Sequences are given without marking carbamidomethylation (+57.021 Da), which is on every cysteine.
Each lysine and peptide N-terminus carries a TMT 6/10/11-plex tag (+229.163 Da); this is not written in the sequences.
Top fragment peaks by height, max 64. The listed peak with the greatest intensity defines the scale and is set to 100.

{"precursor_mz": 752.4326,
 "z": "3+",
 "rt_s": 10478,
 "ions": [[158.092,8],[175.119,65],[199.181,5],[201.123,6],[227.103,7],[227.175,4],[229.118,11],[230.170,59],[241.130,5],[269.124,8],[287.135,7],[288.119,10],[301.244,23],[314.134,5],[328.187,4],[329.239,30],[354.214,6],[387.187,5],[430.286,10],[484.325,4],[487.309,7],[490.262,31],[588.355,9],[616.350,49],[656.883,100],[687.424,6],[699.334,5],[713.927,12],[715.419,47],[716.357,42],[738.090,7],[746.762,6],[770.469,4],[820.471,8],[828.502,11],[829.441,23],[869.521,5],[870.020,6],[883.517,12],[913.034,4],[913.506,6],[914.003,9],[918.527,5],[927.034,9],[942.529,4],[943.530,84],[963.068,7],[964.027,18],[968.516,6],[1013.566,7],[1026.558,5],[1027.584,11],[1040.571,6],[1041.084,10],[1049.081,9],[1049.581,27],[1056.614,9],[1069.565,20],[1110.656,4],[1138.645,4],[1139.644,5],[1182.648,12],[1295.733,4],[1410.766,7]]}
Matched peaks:
175.119 → y1 +R
490.262 → y4 +SVE
716.357 → y6 +PE
829.441 → y7 +L
656.883 → y11++
820.471 → y14++ +VLD
913.506 → y16++ +GE
964.027 → y17++ +T
329.239 → b1 +V
430.286 → b2 +T
487.309 → b3 +G
616.350 → b4 +E
715.419 → b5 +V
828.502 → b6 +L
943.530 → b7 +D
1056.614 → b8 +I
713.927 → b11++ +LTR
770.469 → b12++ +L
883.517 → b14++ +PE
927.034 → b15++ +S
1041.084 → b17++ +VE
158.092 → y1-NH3
287.135 → y2-NH3
699.334 → y6-NH3
968.516 → y8-NH3
1069.565 → y9-NH3
1182.648 → y10-NH3
1295.733 → y11-NH3
1410.766 → y12-NH3
918.527 → b15-NH3++
301.244 → a1
588.355 → a4
687.424 → a5
746.762 → precursor-NH3+++
199.181 → internal-IL-CO
201.123 → internal-EV-CO
227.103 → internal-PE
227.175 → internal-IL
229.118 → internal-EV
288.119 → internal-TGE
314.134 → internal-PES
328.187 → internal-VLD
387.187 → internal-TGEV
484.325 → internal-ILTR
230.170 → tag ion
914.003 → y16++ iso1
Best match: VTGEVLDILTRLPESVER (very strong)
PTMs: only the fixed ones
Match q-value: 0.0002
Protein: Flotillin-1 (FLOT1, O75955)
Protein positions: 393-410
Observed mass: 2254.276 Da
Order not shown by the fragments: L9-R11, P13-E14, V16-E17

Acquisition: Species of origin: Homo sapiens. Sample details: material: lung tissue; clinical group: never-smoker lung adenocarcinoma without EGFR or ALK alteration; extract: tryptic peptides, high-pH reversed-phase fraction, global proteome; fraction: 9. Proteins were digested with trypsin. Tandem mass spectra were obtained on Q Exactive by means of HCD fragmentation.